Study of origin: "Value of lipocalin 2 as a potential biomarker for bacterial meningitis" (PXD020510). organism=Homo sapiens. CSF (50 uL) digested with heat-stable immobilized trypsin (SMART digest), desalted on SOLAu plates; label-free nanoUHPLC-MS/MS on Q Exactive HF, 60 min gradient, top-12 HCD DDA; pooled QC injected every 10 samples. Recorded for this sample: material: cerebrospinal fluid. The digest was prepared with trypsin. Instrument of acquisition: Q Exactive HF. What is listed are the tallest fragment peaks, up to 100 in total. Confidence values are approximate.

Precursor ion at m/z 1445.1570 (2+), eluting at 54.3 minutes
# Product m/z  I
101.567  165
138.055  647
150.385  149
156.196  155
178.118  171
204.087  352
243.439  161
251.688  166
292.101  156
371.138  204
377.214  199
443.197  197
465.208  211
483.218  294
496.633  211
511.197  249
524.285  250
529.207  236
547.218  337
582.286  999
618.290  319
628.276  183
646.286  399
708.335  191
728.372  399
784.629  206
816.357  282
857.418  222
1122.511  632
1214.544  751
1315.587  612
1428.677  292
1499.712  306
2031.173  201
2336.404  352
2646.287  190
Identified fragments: {"y3 +TTR": 377.214, "y4 +F": 524.285, "y6 +GF": 728.372, "y7 +E": 857.418, "y11": 1214.544, "y12 +T": 1315.587, "y13 +I": 1428.677, "y14 +A": 1499.712, "y21 2+": 1122.511, "b6": 547.218, "b7 +V": 646.286, "b4-H2O": 371.138, "b6-CH4SO": 483.218, "b6-H2O": 529.207, "b7-CH4SO": 582.286, "b7-H2O": 628.276, "a7": 618.290}
Interpretation: M(+15.99)GPSSAVPGDSM(+15.99)QLAITGGNEEGFFTTR
Confidence in the match: strong
Other possibilities: none in contention
Chemical formula: C121H189N33O45S2
Theoretical neutral mass: 2888.2957 Da
Mass error: +1.3 ppm
Bond coverage: 10 of 27
From protein: Isoform C of Fibulin-1 (FBLN1, P23142-4)